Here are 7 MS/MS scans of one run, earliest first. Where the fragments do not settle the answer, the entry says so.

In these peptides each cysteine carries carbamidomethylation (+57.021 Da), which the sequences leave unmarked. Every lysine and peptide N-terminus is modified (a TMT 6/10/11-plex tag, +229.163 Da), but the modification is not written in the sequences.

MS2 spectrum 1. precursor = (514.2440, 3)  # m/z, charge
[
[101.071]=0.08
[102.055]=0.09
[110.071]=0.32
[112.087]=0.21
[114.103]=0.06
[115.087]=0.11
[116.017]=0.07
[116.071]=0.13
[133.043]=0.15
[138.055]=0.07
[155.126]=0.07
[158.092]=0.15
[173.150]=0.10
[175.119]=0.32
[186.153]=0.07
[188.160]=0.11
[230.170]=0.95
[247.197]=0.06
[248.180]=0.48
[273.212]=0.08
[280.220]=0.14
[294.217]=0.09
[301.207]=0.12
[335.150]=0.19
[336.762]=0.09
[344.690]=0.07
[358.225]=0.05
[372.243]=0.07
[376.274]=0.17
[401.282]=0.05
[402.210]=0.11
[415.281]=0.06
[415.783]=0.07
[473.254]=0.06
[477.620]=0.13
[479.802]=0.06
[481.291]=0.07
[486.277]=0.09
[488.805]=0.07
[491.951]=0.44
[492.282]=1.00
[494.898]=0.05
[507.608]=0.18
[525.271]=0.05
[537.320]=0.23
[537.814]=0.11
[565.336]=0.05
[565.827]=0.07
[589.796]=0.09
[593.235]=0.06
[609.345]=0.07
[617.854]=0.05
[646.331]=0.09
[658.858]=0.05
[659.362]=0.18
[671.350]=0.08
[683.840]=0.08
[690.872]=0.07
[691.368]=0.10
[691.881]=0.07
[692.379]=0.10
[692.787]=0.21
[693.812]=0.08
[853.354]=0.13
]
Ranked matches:
- AACRPYEECR (80%)
Observed mass: 1539.710 Da
Ion assignments:
[
[101.071]=0.08 [unknown]
[102.055]=0.09 [Imm-E]
[110.071]=0.32 [unknown]
[112.087]=0.21 [Imm-R-NH3]
[114.103]=0.06 [unknown]
[115.087]=0.11 [unknown]
[116.017]=0.07 [unknown]
[116.071]=0.13 [unknown]
[133.043]=0.15 [Imm-C(cam)]
[138.055]=0.07 [unknown]
[155.126]=0.07 [unknown]
[158.092]=0.15 [y(1)-NH3]
[173.150]=0.10 [unknown]
[175.119]=0.32 [y(1)]
[186.153]=0.07 [unknown]
[188.160]=0.11 [unknown]
[230.170]=0.95 [intact tag]
[247.197]=0.06 [unknown]
[248.180]=0.48 [unknown]
[273.212]=0.08 [a(1)]
[280.220]=0.14 [unknown]
[294.217]=0.09 [unknown]
[301.207]=0.12 [b(1)]
[335.150]=0.19 [y(2)]
[336.762]=0.09 [unknown]
[344.690]=0.07 [b(4)++]
[358.225]=0.05 [unknown]
[372.243]=0.07 [b(2)]
[376.274]=0.17 [unknown]
[401.282]=0.05 [unknown]
[402.210]=0.11 [unknown]
[415.281]=0.06 [unknown]
[415.783]=0.07 [unknown]
[473.254]=0.06 [unknown]
[477.620]=0.13 [unknown]
[479.802]=0.06 [unknown]
[481.291]=0.07 [unknown]
[486.277]=0.09 [unknown]
[488.805]=0.07 [unknown]
[491.951]=0.44 [unknown]
[492.282]=1.00 [unknown]
[494.898]=0.05 [unknown]
[507.608]=0.18 [unknown]
[525.271]=0.05 [unknown]
[537.320]=0.23 [unknown]
[537.814]=0.11 [unknown]
[565.336]=0.05 [unknown]
[565.827]=0.07 [unknown]
[589.796]=0.09 [unknown]
[593.235]=0.06 [y(4)]
[609.345]=0.07 [unknown]
[617.854]=0.05 [unknown]
[646.331]=0.09 [unknown]
[658.858]=0.05 [unknown]
[659.362]=0.18 [unknown]
[671.350]=0.08 [b(4)-NH3]
[683.840]=0.08 [unknown]
[690.872]=0.07 [unknown]
[691.368]=0.10 [unknown]
[691.881]=0.07 [unknown]
[692.379]=0.10 [unknown]
[692.787]=0.21 [unknown]
[693.812]=0.08 [unknown]
[853.354]=0.13 [y(6)]
]

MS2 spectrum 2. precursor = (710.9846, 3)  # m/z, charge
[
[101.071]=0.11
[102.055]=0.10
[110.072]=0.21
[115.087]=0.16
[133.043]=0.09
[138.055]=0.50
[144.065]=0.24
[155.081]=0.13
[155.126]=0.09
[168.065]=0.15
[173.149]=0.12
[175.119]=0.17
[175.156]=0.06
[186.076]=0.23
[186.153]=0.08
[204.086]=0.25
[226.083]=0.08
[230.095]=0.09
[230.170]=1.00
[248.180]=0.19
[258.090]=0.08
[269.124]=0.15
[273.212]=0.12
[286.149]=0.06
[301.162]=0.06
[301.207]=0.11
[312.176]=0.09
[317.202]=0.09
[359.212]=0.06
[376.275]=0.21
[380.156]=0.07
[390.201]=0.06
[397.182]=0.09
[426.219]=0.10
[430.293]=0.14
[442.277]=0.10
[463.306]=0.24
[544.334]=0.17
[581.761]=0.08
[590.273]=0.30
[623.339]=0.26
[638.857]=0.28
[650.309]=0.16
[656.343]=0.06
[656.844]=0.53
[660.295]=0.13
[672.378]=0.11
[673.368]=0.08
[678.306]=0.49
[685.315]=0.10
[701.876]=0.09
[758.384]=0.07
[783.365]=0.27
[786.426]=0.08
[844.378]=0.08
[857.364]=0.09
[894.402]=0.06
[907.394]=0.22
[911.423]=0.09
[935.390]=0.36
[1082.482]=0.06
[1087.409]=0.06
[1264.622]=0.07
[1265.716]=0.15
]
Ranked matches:
- SLNQNEEDDGDCVNHR (90%)
Formula: C80[13C]4H132N27[15N]O35S
Monoisotopic mass: 2129.9235 Da
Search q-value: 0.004
Protein: Alpha-2-macroglobulin (A2M, F6RI47)
Residues: 633-648
Observed mass: 2129.932 Da
Specificity: one end was not made by the enzyme
Ion assignments:
[
[101.071]=0.11 [Imm-Q]
[102.055]=0.10 [Imm-E]
[110.072]=0.21 [Imm-H]
[115.087]=0.16 [unknown]
[133.043]=0.09 [Imm-C(cam)]
[138.055]=0.50 [unknown]
[144.065]=0.24 [unknown]
[155.081]=0.13 [unknown]
[155.126]=0.09 [unknown]
[168.065]=0.15 [unknown]
[173.149]=0.12 [unknown]
[175.119]=0.17 [y(1)]
[175.156]=0.06 [unknown]
[186.076]=0.23 [unknown]
[186.153]=0.08 [unknown]
[204.086]=0.25 [unknown]
[226.083]=0.08 [unknown]
[230.095]=0.09 [unknown]
[230.170]=1.00 [intact tag]
[248.180]=0.19 [unknown]
[258.090]=0.08 [unknown]
[269.124]=0.15 [unknown]
[273.212]=0.12 [unknown]
[286.149]=0.06 [unknown]
[301.162]=0.06 [unknown]
[301.207]=0.11 [unknown]
[312.176]=0.09 [y(2)]
[317.202]=0.09 [b(1)]
[359.212]=0.06 [unknown]
[376.275]=0.21 [unknown]
[380.156]=0.07 [unknown]
[390.201]=0.06 [unknown]
[397.182]=0.09 [unknown]
[426.219]=0.10 [y(3)]
[430.293]=0.14 [b(2)]
[442.277]=0.10 [unknown]
[463.306]=0.24 [unknown]
[544.334]=0.17 [b(3)]
[581.761]=0.08 [unknown]
[590.273]=0.30 [unknown]
[623.339]=0.26 [unknown]
[638.857]=0.28 [unknown]
[650.309]=0.16 [unknown]
[656.343]=0.06 [unknown]
[656.844]=0.53 [unknown]
[660.295]=0.13 [unknown]
[672.378]=0.11 [b(4)]
[673.368]=0.08 [unknown]
[678.306]=0.49 [unknown]
[685.315]=0.10 [y(5)]
[701.876]=0.09 [unknown]
[758.384]=0.07 [unknown]
[783.365]=0.27 [unknown]
[786.426]=0.08 [b(5)]
[844.378]=0.08 [unknown]
[857.364]=0.09 [y(7)]
[894.402]=0.06 [unknown]
[907.394]=0.22 [unknown]
[911.423]=0.09 [unknown]
[935.390]=0.36 [unknown]
[1082.482]=0.06 [unknown]
[1087.409]=0.06 [y(9)]
[1264.622]=0.07 [unknown]
[1265.716]=0.15 [unknown]
]

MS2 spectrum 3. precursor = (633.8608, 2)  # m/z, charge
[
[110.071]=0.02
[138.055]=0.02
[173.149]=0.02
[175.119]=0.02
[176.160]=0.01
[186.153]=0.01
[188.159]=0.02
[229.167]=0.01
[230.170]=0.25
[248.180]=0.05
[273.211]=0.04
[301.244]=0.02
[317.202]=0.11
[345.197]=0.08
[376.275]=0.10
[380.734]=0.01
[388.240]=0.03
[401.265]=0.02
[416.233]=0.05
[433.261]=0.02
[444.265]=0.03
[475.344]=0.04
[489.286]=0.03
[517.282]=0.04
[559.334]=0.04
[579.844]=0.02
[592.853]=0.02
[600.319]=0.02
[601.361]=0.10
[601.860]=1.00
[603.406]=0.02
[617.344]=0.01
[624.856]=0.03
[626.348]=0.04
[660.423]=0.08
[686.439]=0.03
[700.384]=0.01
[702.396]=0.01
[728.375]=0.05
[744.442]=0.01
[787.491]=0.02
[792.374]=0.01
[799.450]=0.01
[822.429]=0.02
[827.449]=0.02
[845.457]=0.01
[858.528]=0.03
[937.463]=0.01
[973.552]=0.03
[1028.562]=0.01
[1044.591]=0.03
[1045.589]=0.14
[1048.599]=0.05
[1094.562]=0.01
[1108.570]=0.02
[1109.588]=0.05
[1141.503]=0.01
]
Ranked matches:
- DATM(+15.99)QVK (80%)
Observed mass: 1265.707 Da
Ion assignments:
[
[110.071]=0.02 [unknown]
[138.055]=0.02 [unknown]
[173.149]=0.02 [unknown]
[175.119]=0.02 [unknown]
[176.160]=0.01 [unknown]
[186.153]=0.01 [unknown]
[188.159]=0.02 [unknown]
[229.167]=0.01 [unknown]
[230.170]=0.25 [intact tag]
[248.180]=0.05 [unknown]
[273.211]=0.04 [unknown]
[301.244]=0.02 [unknown]
[317.202]=0.11 [a(1)]
[345.197]=0.08 [b(1)]
[376.275]=0.10 [y(1)]
[380.734]=0.01 [unknown]
[388.240]=0.03 [a(2)]
[401.265]=0.02 [unknown]
[416.233]=0.05 [b(2)]
[433.261]=0.02 [unknown]
[444.265]=0.03 [unknown]
[475.344]=0.04 [y(2)]
[489.286]=0.03 [a(3)]
[517.282]=0.04 [b(3)]
[559.334]=0.04 [unknown]
[579.844]=0.02 [unknown]
[592.853]=0.02 [unknown]
[600.319]=0.02 [b(4)-CH4SO]
[601.361]=0.10 [unknown]
[601.860]=1.00 [precursor-CH4SO++]
[603.406]=0.02 [y(3)]
[617.344]=0.01 [unknown]
[624.856]=0.03 [precursor-H2O++]
[626.348]=0.04 [unknown]
[660.423]=0.08 [unknown]
[686.439]=0.03 [y(4)-CH4SO]
[700.384]=0.01 [unknown]
[702.396]=0.01 [unknown]
[728.375]=0.05 [b(5)-CH4SO]
[744.442]=0.01 [unknown]
[787.491]=0.02 [y(5)-CH4SO]
[792.374]=0.01 [b(5)]
[799.450]=0.01 [unknown]
[822.429]=0.02 [unknown]
[827.449]=0.02 [b(6)-CH4SO]
[845.457]=0.01 [unknown]
[858.528]=0.03 [y(6)-CH4SO]
[937.463]=0.01 [unknown]
[973.552]=0.03 [unknown]
[1028.562]=0.01 [unknown]
[1044.591]=0.03 [unknown]
[1045.589]=0.14 [unknown]
[1048.599]=0.05 [unknown]
[1094.562]=0.01 [unknown]
[1108.570]=0.02 [unknown]
[1109.588]=0.05 [unknown]
[1141.503]=0.01 [unknown]
]

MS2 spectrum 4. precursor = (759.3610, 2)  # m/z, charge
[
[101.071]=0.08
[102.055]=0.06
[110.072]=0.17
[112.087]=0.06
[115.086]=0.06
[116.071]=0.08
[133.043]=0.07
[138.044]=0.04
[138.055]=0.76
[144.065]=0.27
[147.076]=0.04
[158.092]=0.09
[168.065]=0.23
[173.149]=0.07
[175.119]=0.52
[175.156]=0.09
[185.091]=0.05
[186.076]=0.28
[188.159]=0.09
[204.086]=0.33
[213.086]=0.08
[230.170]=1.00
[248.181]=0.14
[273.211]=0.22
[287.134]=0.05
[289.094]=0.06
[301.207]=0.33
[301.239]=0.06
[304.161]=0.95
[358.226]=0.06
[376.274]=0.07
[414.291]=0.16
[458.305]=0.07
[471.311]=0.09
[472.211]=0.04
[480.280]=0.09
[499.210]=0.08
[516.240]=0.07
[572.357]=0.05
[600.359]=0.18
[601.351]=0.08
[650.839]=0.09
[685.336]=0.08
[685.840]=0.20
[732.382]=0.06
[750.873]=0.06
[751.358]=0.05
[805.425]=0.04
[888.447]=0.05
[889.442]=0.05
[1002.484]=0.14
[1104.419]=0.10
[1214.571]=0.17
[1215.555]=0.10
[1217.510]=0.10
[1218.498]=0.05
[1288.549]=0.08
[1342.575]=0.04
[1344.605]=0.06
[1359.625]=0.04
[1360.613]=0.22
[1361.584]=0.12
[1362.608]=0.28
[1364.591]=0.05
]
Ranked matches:
- ALGECQNPDER (90%)
Formula: C58[13C]4H101N18[15N]O23S
Monoisotopic mass: 1516.7143 Da
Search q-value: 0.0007
Protein: Transcobalamin 1 (TCN1, A0A9L0T6I6)
Residues: 108-118
Observed mass: 1516.707 Da
Specificity: one end was not made by the enzyme
Ion assignments:
[
[101.071]=0.08 [Imm-Q]
[102.055]=0.06 [Imm-E]
[110.072]=0.17 [unknown]
[112.087]=0.06 [Imm-R-NH3]
[115.086]=0.06 [unknown]
[116.071]=0.08 [unknown]
[133.043]=0.07 [Imm-C(cam)]
[138.044]=0.04 [unknown]
[138.055]=0.76 [unknown]
[144.065]=0.27 [unknown]
[147.076]=0.04 [unknown]
[158.092]=0.09 [y(1)-NH3]
[168.065]=0.23 [unknown]
[173.149]=0.07 [unknown]
[175.119]=0.52 [y(1)]
[175.156]=0.09 [unknown]
[185.091]=0.05 [unknown]
[186.076]=0.28 [unknown]
[188.159]=0.09 [unknown]
[204.086]=0.33 [unknown]
[213.086]=0.08 [unknown]
[230.170]=1.00 [intact tag]
[248.181]=0.14 [unknown]
[273.211]=0.22 [a(1)]
[287.134]=0.05 [y(2)-NH3]
[289.094]=0.06 [unknown]
[301.207]=0.33 [b(1)]
[301.239]=0.06 [unknown]
[304.161]=0.95 [y(2)]
[358.226]=0.06 [unknown]
[376.274]=0.07 [unknown]
[414.291]=0.16 [b(2)]
[458.305]=0.07 [unknown]
[471.311]=0.09 [b(3)]
[472.211]=0.04 [unknown]
[480.280]=0.09 [unknown]
[499.210]=0.08 [y(4)-NH3]
[516.240]=0.07 [y(4)]
[572.357]=0.05 [a(4)]
[600.359]=0.18 [b(4)]
[601.351]=0.08 [unknown]
[650.839]=0.09 [unknown]
[685.336]=0.08 [unknown]
[685.840]=0.20 [unknown]
[732.382]=0.06 [unknown]
[750.873]=0.06 [unknown]
[751.358]=0.05 [unknown]
[805.425]=0.04 [unknown]
[888.447]=0.05 [b(6)]
[889.442]=0.05 [b(6) 13C]
[1002.484]=0.14 [b(7)]
[1104.419]=0.10 [unknown]
[1214.571]=0.17 [b(9)]
[1215.555]=0.10 [unknown]
[1217.510]=0.10 [y(10)]
[1218.498]=0.05 [unknown]
[1288.549]=0.08 [unknown]
[1342.575]=0.04 [unknown]
[1344.605]=0.06 [unknown]
[1359.625]=0.04 [unknown]
[1360.613]=0.22 [unknown]
[1361.584]=0.12 [unknown]
[1362.608]=0.28 [unknown]
[1364.591]=0.05 [unknown]
]

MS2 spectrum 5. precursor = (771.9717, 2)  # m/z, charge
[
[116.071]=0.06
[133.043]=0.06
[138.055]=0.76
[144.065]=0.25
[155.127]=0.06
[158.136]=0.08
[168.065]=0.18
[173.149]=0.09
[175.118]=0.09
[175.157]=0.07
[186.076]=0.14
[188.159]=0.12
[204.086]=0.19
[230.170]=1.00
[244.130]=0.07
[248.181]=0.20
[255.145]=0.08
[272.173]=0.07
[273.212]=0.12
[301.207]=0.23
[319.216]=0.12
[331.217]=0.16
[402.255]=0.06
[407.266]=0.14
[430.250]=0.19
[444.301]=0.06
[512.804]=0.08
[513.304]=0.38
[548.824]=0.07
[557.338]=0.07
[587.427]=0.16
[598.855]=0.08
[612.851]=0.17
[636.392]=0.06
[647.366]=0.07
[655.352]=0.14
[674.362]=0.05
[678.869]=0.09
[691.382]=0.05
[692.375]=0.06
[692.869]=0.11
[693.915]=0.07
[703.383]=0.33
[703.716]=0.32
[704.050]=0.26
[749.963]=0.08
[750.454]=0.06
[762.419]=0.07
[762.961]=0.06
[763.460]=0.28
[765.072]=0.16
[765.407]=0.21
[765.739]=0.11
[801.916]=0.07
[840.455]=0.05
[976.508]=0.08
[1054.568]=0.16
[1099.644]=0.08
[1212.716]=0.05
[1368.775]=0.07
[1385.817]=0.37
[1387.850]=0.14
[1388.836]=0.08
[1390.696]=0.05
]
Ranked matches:
- TISKPTGQPR (70%)
Observed mass: 1541.929 Da
Ion assignments:
[
[116.071]=0.06 [unknown]
[133.043]=0.06 [unknown]
[138.055]=0.76 [unknown]
[144.065]=0.25 [unknown]
[155.127]=0.06 [unknown]
[158.136]=0.08 [unknown]
[168.065]=0.18 [unknown]
[173.149]=0.09 [unknown]
[175.118]=0.09 [y(1)]
[175.157]=0.07 [unknown]
[186.076]=0.14 [unknown]
[188.159]=0.12 [unknown]
[204.086]=0.19 [unknown]
[230.170]=1.00 [intact tag]
[244.130]=0.07 [unknown]
[248.181]=0.20 [unknown]
[255.145]=0.08 [y(2)-NH3]
[272.173]=0.07 [y(2)]
[273.212]=0.12 [unknown]
[301.207]=0.23 [unknown]
[319.216]=0.12 [unknown]
[331.217]=0.16 [b(1)]
[402.255]=0.06 [unknown]
[407.266]=0.14 [unknown]
[430.250]=0.19 [unknown]
[444.301]=0.06 [b(2)]
[512.804]=0.08 [unknown]
[513.304]=0.38 [unknown]
[548.824]=0.07 [unknown]
[557.338]=0.07 [unknown]
[587.427]=0.16 [unknown]
[598.855]=0.08 [unknown]
[612.851]=0.17 [unknown]
[636.392]=0.06 [b(8)++]
[647.366]=0.07 [unknown]
[655.352]=0.14 [y(6)]
[674.362]=0.05 [unknown]
[678.869]=0.09 [unknown]
[691.382]=0.05 [unknown]
[692.375]=0.06 [unknown]
[692.869]=0.11 [unknown]
[693.915]=0.07 [unknown]
[703.383]=0.33 [unknown]
[703.716]=0.32 [unknown]
[704.050]=0.26 [unknown]
[749.963]=0.08 [unknown]
[750.454]=0.06 [unknown]
[762.419]=0.07 [unknown]
[762.961]=0.06 [precursor-H2O++]
[763.460]=0.28 [precursor-NH3++]
[765.072]=0.16 [unknown]
[765.407]=0.21 [unknown]
[765.739]=0.11 [unknown]
[801.916]=0.07 [unknown]
[840.455]=0.05 [unknown]
[976.508]=0.08 [unknown]
[1054.568]=0.16 [unknown]
[1099.644]=0.08 [y(8)]
[1212.716]=0.05 [y(9)]
[1368.775]=0.07 [unknown]
[1385.817]=0.37 [unknown]
[1387.850]=0.14 [unknown]
[1388.836]=0.08 [unknown]
[1390.696]=0.05 [unknown]
]

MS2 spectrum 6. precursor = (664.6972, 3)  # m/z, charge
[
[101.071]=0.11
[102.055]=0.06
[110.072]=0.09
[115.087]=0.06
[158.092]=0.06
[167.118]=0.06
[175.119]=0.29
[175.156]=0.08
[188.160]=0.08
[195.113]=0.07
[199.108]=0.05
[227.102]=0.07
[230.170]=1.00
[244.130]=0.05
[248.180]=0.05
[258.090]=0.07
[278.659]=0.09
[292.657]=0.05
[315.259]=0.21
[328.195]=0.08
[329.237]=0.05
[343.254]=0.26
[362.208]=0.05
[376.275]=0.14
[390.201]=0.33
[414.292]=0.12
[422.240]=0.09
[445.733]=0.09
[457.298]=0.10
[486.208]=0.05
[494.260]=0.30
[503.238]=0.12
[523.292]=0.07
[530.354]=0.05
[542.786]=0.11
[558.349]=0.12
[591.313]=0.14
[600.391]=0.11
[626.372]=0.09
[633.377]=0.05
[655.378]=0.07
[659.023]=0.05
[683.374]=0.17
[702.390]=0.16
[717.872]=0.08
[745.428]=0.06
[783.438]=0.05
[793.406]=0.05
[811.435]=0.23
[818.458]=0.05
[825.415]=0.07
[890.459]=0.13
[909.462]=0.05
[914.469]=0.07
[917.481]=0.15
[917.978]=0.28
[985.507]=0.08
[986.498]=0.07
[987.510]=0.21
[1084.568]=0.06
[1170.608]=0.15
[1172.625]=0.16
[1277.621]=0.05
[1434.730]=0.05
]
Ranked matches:
- INTPYEQGKPCAR (75%)
Observed mass: 1991.070 Da
Ion assignments:
[
[101.071]=0.11 [Imm-Q]
[102.055]=0.06 [Imm-E]
[110.072]=0.09 [unknown]
[115.087]=0.06 [unknown]
[158.092]=0.06 [y(1)-NH3]
[167.118]=0.06 [unknown]
[175.119]=0.29 [y(1)]
[175.156]=0.08 [unknown]
[188.160]=0.08 [unknown]
[195.113]=0.07 [unknown]
[199.108]=0.05 [unknown]
[227.102]=0.07 [unknown]
[230.170]=1.00 [intact tag]
[244.130]=0.05 [unknown]
[248.180]=0.05 [unknown]
[258.090]=0.07 [unknown]
[278.659]=0.09 [unknown]
[292.657]=0.05 [unknown]
[315.259]=0.21 [a(1)]
[328.195]=0.08 [unknown]
[329.237]=0.05 [unknown]
[343.254]=0.26 [b(1)]
[362.208]=0.05 [unknown]
[376.275]=0.14 [unknown]
[390.201]=0.33 [unknown]
[414.292]=0.12 [unknown]
[422.240]=0.09 [y(5)-NH3++]
[445.733]=0.09 [unknown]
[457.298]=0.10 [b(2)]
[486.208]=0.05 [y(4)-NH3]
[494.260]=0.30 [unknown]
[503.238]=0.12 [y(4)]
[523.292]=0.07 [y(7)++]
[530.354]=0.05 [a(3)]
[542.786]=0.11 [unknown]
[558.349]=0.12 [b(3)]
[591.313]=0.14 [unknown]
[600.391]=0.11 [unknown]
[626.372]=0.09 [unknown]
[633.377]=0.05 [unknown]
[655.378]=0.07 [unknown]
[659.023]=0.05 [precursor-NH3+++]
[683.374]=0.17 [unknown]
[702.390]=0.16 [unknown]
[717.872]=0.08 [y(10)++]
[745.428]=0.06 [b(9)++]
[783.438]=0.05 [unknown]
[793.406]=0.05 [unknown]
[811.435]=0.23 [unknown]
[818.458]=0.05 [b(5)]
[825.415]=0.07 [y(12)++]
[890.459]=0.13 [unknown]
[909.462]=0.05 [unknown]
[914.469]=0.07 [unknown]
[917.481]=0.15 [unknown]
[917.978]=0.28 [unknown]
[985.507]=0.08 [unknown]
[986.498]=0.07 [unknown]
[987.510]=0.21 [unknown]
[1084.568]=0.06 [unknown]
[1170.608]=0.15 [unknown]
[1172.625]=0.16 [unknown]
[1277.621]=0.05 [unknown]
[1434.730]=0.05 [y(10)]
]

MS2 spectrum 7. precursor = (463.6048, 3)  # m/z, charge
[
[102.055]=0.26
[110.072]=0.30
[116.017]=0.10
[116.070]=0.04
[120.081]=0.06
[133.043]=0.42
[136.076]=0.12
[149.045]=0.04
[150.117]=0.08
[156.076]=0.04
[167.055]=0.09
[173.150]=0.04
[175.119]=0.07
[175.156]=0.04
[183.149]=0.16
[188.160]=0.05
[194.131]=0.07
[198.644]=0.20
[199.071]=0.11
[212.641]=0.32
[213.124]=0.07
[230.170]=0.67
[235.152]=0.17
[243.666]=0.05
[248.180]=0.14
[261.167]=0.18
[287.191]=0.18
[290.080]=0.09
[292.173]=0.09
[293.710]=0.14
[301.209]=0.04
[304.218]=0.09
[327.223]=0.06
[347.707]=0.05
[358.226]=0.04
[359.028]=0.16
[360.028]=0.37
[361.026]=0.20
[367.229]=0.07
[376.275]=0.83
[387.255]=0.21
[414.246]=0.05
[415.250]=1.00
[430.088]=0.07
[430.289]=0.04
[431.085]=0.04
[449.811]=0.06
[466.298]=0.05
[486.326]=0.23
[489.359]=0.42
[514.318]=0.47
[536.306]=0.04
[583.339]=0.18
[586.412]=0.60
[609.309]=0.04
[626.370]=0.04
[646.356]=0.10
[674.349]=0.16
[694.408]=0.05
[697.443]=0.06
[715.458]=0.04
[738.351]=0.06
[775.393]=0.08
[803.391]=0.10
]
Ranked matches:
- GQVCEPLK (99%)
Formula: C55[13C]8H107N13[15N]2O17S
Monoisotopic mass: 1387.7899 Da
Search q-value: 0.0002
Protein: Fc gamma binding protein (FCGBP, A0A3Q2I7S8)
Residues: 1326-1333
Observed mass: 1387.793 Da
Specificity: one end was not made by the enzyme
Ion assignments:
[
[102.055]=0.26 [Imm-E]
[110.072]=0.30 [unknown]
[116.017]=0.10 [unknown]
[116.070]=0.04 [unknown]
[120.081]=0.06 [unknown]
[133.043]=0.42 [Imm-C(cam)]
[136.076]=0.12 [unknown]
[149.045]=0.04 [unknown]
[150.117]=0.08 [unknown]
[156.076]=0.04 [unknown]
[167.055]=0.09 [unknown]
[173.150]=0.04 [unknown]
[175.119]=0.07 [unknown]
[175.156]=0.04 [unknown]
[183.149]=0.16 [unknown]
[188.160]=0.05 [unknown]
[194.131]=0.07 [unknown]
[198.644]=0.20 [unknown]
[199.071]=0.11 [unknown]
[212.641]=0.32 [unknown]
[213.124]=0.07 [unknown]
[230.170]=0.67 [intact tag]
[235.152]=0.17 [unknown]
[243.666]=0.05 [unknown]
[248.180]=0.14 [unknown]
[261.167]=0.18 [unknown]
[287.191]=0.18 [b(1)]
[290.080]=0.09 [internal CE]
[292.173]=0.09 [unknown]
[293.710]=0.14 [y(3)++]
[301.209]=0.04 [unknown]
[304.218]=0.09 [unknown]
[327.223]=0.06 [unknown]
[347.707]=0.05 [unknown]
[358.226]=0.04 [unknown]
[359.028]=0.16 [unknown]
[360.028]=0.37 [unknown]
[361.026]=0.20 [unknown]
[367.229]=0.07 [unknown]
[376.275]=0.83 [y(1)]
[387.255]=0.21 [a(2)]
[414.246]=0.05 [unknown]
[415.250]=1.00 [b(2)]
[430.088]=0.07 [unknown]
[430.289]=0.04 [unknown]
[431.085]=0.04 [unknown]
[449.811]=0.06 [unknown]
[466.298]=0.05 [unknown]
[486.326]=0.23 [a(3)]
[489.359]=0.42 [y(2)]
[514.318]=0.47 [b(3)]
[536.306]=0.04 [unknown]
[583.339]=0.18 [unknown]
[586.412]=0.60 [y(3)]
[609.309]=0.04 [unknown]
[626.370]=0.04 [unknown]
[646.356]=0.10 [a(4)]
[674.349]=0.16 [b(4)]
[694.408]=0.05 [unknown]
[697.443]=0.06 [y(4)-H2O]
[715.458]=0.04 [y(4)]
[738.351]=0.06 [unknown]
[775.393]=0.08 [a(5)]
[803.391]=0.10 [b(5)]
]

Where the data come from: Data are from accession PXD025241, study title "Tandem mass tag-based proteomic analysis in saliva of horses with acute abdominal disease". Material from Equus caballus was analysed. Sample details: material: saliva; mixed conditions: acute abdominal disease and healthy horses with pooled internal standard. The proteins were cleaved with trypsin. The instrument was Q Exactive Plus.